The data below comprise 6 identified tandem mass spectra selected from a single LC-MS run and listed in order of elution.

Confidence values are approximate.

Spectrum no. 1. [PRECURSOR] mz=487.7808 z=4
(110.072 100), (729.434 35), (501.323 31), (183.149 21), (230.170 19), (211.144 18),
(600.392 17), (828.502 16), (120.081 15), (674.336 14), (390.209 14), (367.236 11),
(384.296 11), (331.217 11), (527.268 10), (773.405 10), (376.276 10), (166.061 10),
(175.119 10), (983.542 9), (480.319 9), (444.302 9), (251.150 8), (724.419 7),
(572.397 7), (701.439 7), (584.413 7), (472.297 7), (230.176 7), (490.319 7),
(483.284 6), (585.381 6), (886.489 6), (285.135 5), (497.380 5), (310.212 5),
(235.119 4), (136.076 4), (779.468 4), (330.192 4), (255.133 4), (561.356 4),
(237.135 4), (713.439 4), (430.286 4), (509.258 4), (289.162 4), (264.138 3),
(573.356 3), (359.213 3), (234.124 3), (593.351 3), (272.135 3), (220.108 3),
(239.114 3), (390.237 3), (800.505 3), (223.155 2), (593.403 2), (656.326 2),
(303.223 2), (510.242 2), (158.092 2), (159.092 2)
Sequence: (+229.16)-TLGVEVHPLVFHTNR [99%]
Formula: C86[13C]4H143N24[15N]O23 | Intensity explained: 74%
Peaks accounted for:
(110.072 100) [immonium H], (729.434 35) [b5], (501.323 31) [b3], (183.149 21) [int PL-CO], (230.170 19) [cleaved tag], (211.144 18) [int PL],
(600.392 17) [b4], (828.502 16) [b6], (120.081 15) [immonium F], (674.336 14) [y5], (390.209 14) [y3], (367.236 11) [unknown],
(384.296 11) [unknown], (331.217 11) [b1], (527.268 10) [y4], (773.405 10) [y6], (376.276 10) [unknown], (166.061 10) [unknown],
(175.119 10) [y1], (983.542 9) [y8], (480.319 9) [unknown], (444.302 9) [b2], (251.150 8) [unknown], (724.419 7) [unknown],
(572.397 7) [a4], (701.439 7) [a5], (584.413 7) [unknown], (472.297 7) [unknown], (230.176 7) [unknown], (490.319 7) [unknown],
(483.284 6) [b7^2], (585.381 6) [unknown], (886.489 6) [y7], (285.135 5) [int FH], (497.380 5) [unknown], (310.212 5) [int PLV],
(235.119 4) [int HP], (136.076 4) [unknown], (779.468 4) [unknown], (330.192 4) [unknown], (255.133 4) [y4-H2O^2], (561.356 4) [unknown],
(237.135 4) [int VH], (713.439 4) [unknown], (430.286 4) [unknown], (509.258 4) [y4-H2O], (289.162 4) [y2], (264.138 3) [y4^2],
(573.356 3) [unknown], (359.213 3) [unknown], (234.124 3) [unknown], (593.351 3) [unknown], (272.135 3) [y2-NH3], (220.108 3) [unknown],
(239.114 3) [int HT], (390.237 3) [unknown], (800.505 3) [a6], (223.155 2) [unknown], (593.403 2) [unknown], (656.326 2) [y5-H2O],
(303.223 2) [a1], (510.242 2) [y4-NH3], (158.092 2) [y1-NH3], (159.092 2) [unknown]

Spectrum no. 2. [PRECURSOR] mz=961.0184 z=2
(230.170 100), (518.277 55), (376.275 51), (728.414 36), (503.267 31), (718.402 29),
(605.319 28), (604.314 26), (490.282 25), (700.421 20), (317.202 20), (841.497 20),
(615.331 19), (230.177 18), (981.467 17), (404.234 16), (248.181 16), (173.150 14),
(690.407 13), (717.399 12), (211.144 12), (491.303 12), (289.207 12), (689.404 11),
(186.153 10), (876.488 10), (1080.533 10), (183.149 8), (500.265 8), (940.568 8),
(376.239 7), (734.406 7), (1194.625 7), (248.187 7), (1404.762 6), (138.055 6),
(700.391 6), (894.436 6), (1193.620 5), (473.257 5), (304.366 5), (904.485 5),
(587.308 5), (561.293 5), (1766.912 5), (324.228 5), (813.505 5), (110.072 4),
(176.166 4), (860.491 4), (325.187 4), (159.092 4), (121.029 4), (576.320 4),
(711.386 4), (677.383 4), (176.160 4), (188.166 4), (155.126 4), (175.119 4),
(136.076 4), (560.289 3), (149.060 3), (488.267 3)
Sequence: (+229.16)-SSNPIIVSC(+57.02)GWDK(+229.16) [99%]
Formula: C79[13C]8H139N19[15N]2O25S | Intensity explained: 61%
Peaks accounted for:
(230.170 100) [cleaved tag], (518.277 55) [b3], (376.275 51) [y1], (728.414 36) [b5], (503.267 31) [unknown], (718.402 29) [unknown],
(605.319 28) [unknown], (604.314 26) [unknown], (490.282 25) [a3], (700.421 20) [a5], (317.202 20) [b1], (841.497 20) [b6],
(615.331 19) [b4], (230.177 18) [unknown], (981.467 17) [y6], (404.234 16) [b2], (248.181 16) [unknown], (173.150 14) [unknown],
(690.407 13) [unknown], (717.399 12) [unknown], (211.144 12) [int PI], (491.303 12) [y2], (289.207 12) [a1], (689.404 11) [unknown],
(186.153 10) [unknown], (876.488 10) [unknown], (1080.533 10) [y7], (183.149 8) [int PI-CO], (500.265 8) [b3-H2O], (940.568 8) [b7],
(376.239 7) [a2], (734.406 7) [y4], (1194.625 7) [y8 13C], (248.187 7) [unknown], (1404.762 6) [unknown], (138.055 6) [unknown],
(700.391 6) [unknown], (894.436 6) [y5], (1193.620 5) [y8], (473.257 5) [unknown], (304.366 5) [unknown], (904.485 5) [unknown],
(587.308 5) [unknown], (561.293 5) [unknown], (1766.912 5) [unknown], (324.228 5) [int PII], (813.505 5) [a6], (110.072 4) [unknown],
(176.166 4) [unknown], (860.491 4) [unknown], (325.187 4) [int NPI], (159.092 4) [immonium W], (121.029 4) [unknown], (576.320 4) [unknown],
(711.386 4) [b5-NH3], (677.383 4) [y3], (176.160 4) [unknown], (188.166 4) [unknown], (155.126 4) [unknown], (175.119 4) [unknown],
(136.076 4) [unknown], (560.289 3) [unknown], (149.060 3) [unknown], (488.267 3) [unknown]

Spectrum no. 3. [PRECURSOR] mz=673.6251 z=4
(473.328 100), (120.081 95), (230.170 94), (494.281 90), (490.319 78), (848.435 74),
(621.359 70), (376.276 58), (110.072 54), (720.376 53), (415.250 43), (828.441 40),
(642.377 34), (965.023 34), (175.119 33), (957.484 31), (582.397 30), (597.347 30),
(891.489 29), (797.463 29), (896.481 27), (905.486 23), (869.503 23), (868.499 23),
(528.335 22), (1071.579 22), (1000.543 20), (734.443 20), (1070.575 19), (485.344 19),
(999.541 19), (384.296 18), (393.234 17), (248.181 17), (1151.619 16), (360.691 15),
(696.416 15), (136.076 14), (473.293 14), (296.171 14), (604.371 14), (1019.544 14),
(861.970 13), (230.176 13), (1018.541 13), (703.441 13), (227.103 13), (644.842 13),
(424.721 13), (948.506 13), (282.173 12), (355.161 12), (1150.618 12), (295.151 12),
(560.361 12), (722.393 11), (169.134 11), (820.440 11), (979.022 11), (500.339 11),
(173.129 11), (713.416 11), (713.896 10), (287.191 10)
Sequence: (+229.16)-GQLNADEISLRPAQSFLMNK(+229.16) as its M+1 isotope [99%]
Formula: C112[13C]8H198N30[15N]2O35S | Intensity explained: 44%
Peaks accounted for:
(473.328 100) [unknown], (120.081 95) [immonium F], (230.170 94) [cleaved tag], (494.281 90) [unknown], (490.319 78) [y2], (848.435 74) [unknown],
(621.359 70) [y3], (376.276 58) [y1], (110.072 54) [unknown], (720.376 53) [unknown], (415.250 43) [b2], (828.441 40) [b6],
(642.377 34) [b4], (965.023 34) [unknown], (175.119 33) [unknown], (957.484 31) [b7], (582.397 30) [unknown], (597.347 30) [unknown],
(891.489 29) [unknown], (797.463 29) [unknown], (896.481 27) [b15-H2O^2], (905.486 23) [b15^2], (869.503 23) [unknown], (868.499 23) [unknown],
(528.335 22) [b3], (1071.579 22) [b8 13C], (1000.543 20) [unknown], (734.443 20) [y4], (1070.575 19) [b8], (485.344 19) [unknown],
(999.541 19) [unknown], (384.296 18) [unknown], (393.234 17) [unknown], (248.181 17) [unknown], (1151.619 16) [y8-NH3 13C], (360.691 15) [unknown],
(696.416 15) [unknown], (136.076 14) [unknown], (473.293 14) [y2-NH3], (296.171 14) [unknown], (604.371 14) [unknown], (1019.544 14) [unknown],
(861.970 13) [b14^2], (230.176 13) [unknown], (1018.541 13) [unknown], (703.441 13) [unknown], (227.103 13) [unknown], (644.842 13) [unknown],
(424.721 13) [unknown], (948.506 13) [unknown], (282.173 12) [unknown], (355.161 12) [unknown], (1150.618 12) [y8-NH3], (295.151 12) [unknown],
(560.361 12) [unknown], (722.393 11) [unknown], (169.134 11) [unknown], (820.440 11) [unknown], (979.022 11) [b16^2], (500.339 11) [a3],
(173.129 11) [unknown], (713.416 11) [b5], (713.896 10) [b11^2], (287.191 10) [b1]

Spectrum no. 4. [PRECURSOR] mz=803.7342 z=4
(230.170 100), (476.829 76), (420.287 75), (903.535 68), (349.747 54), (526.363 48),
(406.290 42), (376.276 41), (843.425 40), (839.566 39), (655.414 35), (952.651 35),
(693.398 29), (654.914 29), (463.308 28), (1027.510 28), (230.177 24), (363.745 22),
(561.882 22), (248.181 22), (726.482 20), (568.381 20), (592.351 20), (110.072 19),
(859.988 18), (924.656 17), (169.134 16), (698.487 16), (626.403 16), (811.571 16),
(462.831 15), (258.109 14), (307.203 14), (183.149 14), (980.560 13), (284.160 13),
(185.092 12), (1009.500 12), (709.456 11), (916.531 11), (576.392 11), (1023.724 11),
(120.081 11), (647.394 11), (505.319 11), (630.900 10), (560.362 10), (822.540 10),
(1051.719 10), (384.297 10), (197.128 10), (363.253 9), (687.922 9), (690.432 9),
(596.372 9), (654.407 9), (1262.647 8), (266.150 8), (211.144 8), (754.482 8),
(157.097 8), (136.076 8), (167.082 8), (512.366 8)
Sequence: (+229.16)-RLNIIIVAEGAIDTQNK(+229.16)PITSEK(+229.16) as its M+1 isotope [99%]
Formula: C134[13C]12H251N34[15N]3O42 | Intensity explained: 65%
Peaks accounted for:
(230.170 100) [cleaved tag], (476.829 76) [b6^2], (420.287 75) [b5^2], (903.535 68) [y6], (349.747 54) [unknown], (526.363 48) [b7^2],
(406.290 42) [unknown], (376.276 41) [y1], (843.425 40) [unknown], (839.566 39) [b5], (655.414 35) [b10^2 13C], (952.651 35) [b6],
(693.398 29) [y4], (654.914 29) [b10^2], (463.308 28) [unknown], (1027.510 28) [unknown], (230.177 24) [unknown], (363.745 22) [b4^2],
(561.882 22) [b8^2], (248.181 22) [unknown], (726.482 20) [b4], (568.381 20) [unknown], (592.351 20) [y3], (110.072 19) [unknown],
(859.988 18) [y11^2], (924.656 17) [a6], (169.134 16) [unknown], (698.487 16) [a4], (626.403 16) [b9^2], (811.571 16) [a5],
(462.831 15) [unknown], (258.109 14) [int AEG], (307.203 14) [b3^2], (183.149 14) [int PI-CO], (980.560 13) [y14^2], (284.160 13) [unknown],
(185.092 12) [unknown], (1009.500 12) [unknown], (709.456 11) [b4-NH3], (916.531 11) [y12^2], (576.392 11) [unknown], (1023.724 11) [a7],
(120.081 11) [unknown], (647.394 11) [unknown], (505.319 11) [y2], (630.900 10) [y7^2], (560.362 10) [unknown], (822.540 10) [b5-NH3],
(1051.719 10) [b7], (384.297 10) [unknown], (197.128 10) [unknown], (363.253 9) [unknown], (687.922 9) [y8^2], (690.432 9) [b11^2],
(596.372 9) [b3-NH3], (654.407 9) [unknown], (1262.647 8) [unknown], (266.150 8) [unknown], (211.144 8) [int PI], (754.482 8) [unknown],
(157.097 8) [unknown], (136.076 8) [unknown], (167.082 8) [unknown], (512.366 8) [unknown]

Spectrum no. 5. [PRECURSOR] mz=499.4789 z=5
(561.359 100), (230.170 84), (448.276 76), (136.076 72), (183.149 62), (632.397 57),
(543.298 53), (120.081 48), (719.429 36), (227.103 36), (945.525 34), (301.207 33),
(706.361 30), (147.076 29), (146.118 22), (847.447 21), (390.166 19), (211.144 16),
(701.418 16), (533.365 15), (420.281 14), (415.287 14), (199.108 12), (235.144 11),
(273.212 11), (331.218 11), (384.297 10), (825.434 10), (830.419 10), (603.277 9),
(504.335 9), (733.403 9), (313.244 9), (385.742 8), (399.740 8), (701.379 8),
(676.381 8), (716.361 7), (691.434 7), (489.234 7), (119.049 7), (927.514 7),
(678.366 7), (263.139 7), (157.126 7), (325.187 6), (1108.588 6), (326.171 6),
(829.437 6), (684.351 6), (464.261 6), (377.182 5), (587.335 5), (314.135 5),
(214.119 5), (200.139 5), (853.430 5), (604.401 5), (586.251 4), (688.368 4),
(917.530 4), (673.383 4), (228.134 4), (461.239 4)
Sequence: (+229.16)-AFLASPEYVNLPINGN(+0.98)GK(+229.16)Q as its M+2 isotope [90%]
Formula: C108[13C]8H181N25[15N]2O33 | Intensity explained: 81%
Peaks accounted for:
(561.359 100) [b3], (230.170 84) [cleaved tag], (448.276 76) [b2], (136.076 72) [immonium Y], (183.149 62) [int LP-CO], (632.397 57) [b4],
(543.298 53) [unknown], (120.081 48) [immonium F], (719.429 36) [b5], (227.103 36) [int PE], (945.525 34) [b7], (301.207 33) [b1],
(706.361 30) [unknown], (147.076 29) [y1], (146.118 22) [unknown], (847.447 21) [y6], (390.166 19) [int PEY], (211.144 16) [int LP],
(701.418 16) [b5-H2O], (533.365 15) [a3], (420.281 14) [a2], (415.287 14) [int GK(+229.16)], (199.108 12) [int PE-CO], (235.144 11) [int YV-CO],
(273.212 11) [a1], (331.218 11) [unknown], (384.297 10) [unknown], (825.434 10) [unknown], (830.419 10) [y6-NH3], (603.277 9) [int PEYVN],
(504.335 9) [y2], (733.403 9) [y5], (313.244 9) [unknown], (385.742 8) [unknown], (399.740 8) [unknown], (701.379 8) [unknown],
(676.381 8) [y4], (716.361 7) [int PEYVNL], (691.434 7) [a5], (489.234 7) [int PEYV], (119.049 7) [unknown], (927.514 7) [b7-H2O],
(678.366 7) [unknown], (263.139 7) [int YV], (157.126 7) [unknown], (325.187 6) [int NLP], (1108.588 6) [b8], (326.171 6) [unknown],
(829.437 6) [y13-H2O^2], (684.351 6) [unknown], (464.261 6) [unknown], (377.182 5) [int YVN], (587.335 5) [int GN(+0.98)GK(+229.16)], (314.135 5) [int SPE],
(214.119 5) [int VN], (200.139 5) [int NL-CO], (853.430 5) [unknown], (604.401 5) [a4], (586.251 4) [unknown], (688.368 4) [unknown],
(917.530 4) [a7], (673.383 4) [unknown], (228.134 4) [int NL], (461.239 4) [unknown]

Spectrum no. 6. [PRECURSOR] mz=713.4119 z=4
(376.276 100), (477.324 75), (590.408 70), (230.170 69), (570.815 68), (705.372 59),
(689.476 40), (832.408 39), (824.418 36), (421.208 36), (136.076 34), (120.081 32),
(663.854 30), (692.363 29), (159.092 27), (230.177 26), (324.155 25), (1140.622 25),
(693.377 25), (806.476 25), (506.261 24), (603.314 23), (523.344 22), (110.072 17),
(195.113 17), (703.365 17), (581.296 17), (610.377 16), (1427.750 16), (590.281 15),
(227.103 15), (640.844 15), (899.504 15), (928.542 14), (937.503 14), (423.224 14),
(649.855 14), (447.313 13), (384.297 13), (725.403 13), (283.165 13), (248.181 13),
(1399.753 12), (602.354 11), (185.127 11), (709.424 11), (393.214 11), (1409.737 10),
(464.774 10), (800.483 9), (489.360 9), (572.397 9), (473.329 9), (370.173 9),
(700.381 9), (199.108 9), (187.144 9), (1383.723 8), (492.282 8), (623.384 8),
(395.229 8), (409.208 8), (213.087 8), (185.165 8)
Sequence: (+229.16)-VREVSQPDWTPPPEVTLVLTK(+229.16) as its M+1 isotope [90%]
Formula: C125[13C]8H215N29[15N]2O37 | Intensity explained: 51%
Peaks accounted for:
(376.276 100) [y1], (477.324 75) [y2], (590.408 70) [y3], (230.170 69) [cleaved tag], (570.815 68) [b8^2], (705.372 59) [b10-H2O^2],
(689.476 40) [y4], (832.408 39) [unknown], (824.418 36) [unknown], (421.208 36) [int PPPE], (136.076 34) [unknown], (120.081 32) [unknown],
(663.854 30) [b9^2], (692.363 29) [unknown], (159.092 27) [immonium W], (230.177 26) [unknown], (324.155 25) [int PPE], (1140.622 25) [b8],
(693.377 25) [unknown], (806.476 25) [unknown], (506.261 24) [unknown], (603.314 23) [unknown], (523.344 22) [unknown], (110.072 17) [unknown],
(195.113 17) [unknown], (703.365 17) [unknown], (581.296 17) [unknown], (610.377 16) [unknown], (1427.750 16) [b10], (590.281 15) [unknown],
(227.103 15) [unknown], (640.844 15) [unknown], (899.504 15) [unknown], (928.542 14) [b6], (937.503 14) [unknown], (423.224 14) [int PPEV],
(649.855 14) [unknown], (447.313 13) [unknown], (384.297 13) [unknown], (725.403 13) [unknown], (283.165 13) [unknown], (248.181 13) [unknown],
(1399.753 12) [a10], (602.354 11) [unknown], (185.127 11) [unknown], (709.424 11) [unknown], (393.214 11) [int TPPP], (1409.737 10) [b10-H2O],
(464.774 10) [b6^2], (800.483 9) [b5], (489.360 9) [unknown], (572.397 9) [y3-H2O], (473.329 9) [unknown], (370.173 9) [unknown],
(700.381 9) [unknown], (199.108 9) [unknown], (187.144 9) [unknown], (1383.723 8) [unknown], (492.282 8) [unknown], (623.384 8) [unknown],
(395.229 8) [unknown], (409.208 8) [unknown], (213.087 8) [unknown], (185.165 8) [unknown]

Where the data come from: Organism of origin: Homo sapiens. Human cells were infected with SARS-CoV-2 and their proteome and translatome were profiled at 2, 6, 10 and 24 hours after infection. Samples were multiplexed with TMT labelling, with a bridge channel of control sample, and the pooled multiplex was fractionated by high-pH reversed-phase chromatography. Protein digestion was performed with trypsin. Spectra were acquired by HCD fragmentation; the instrument was Q Exactive HF.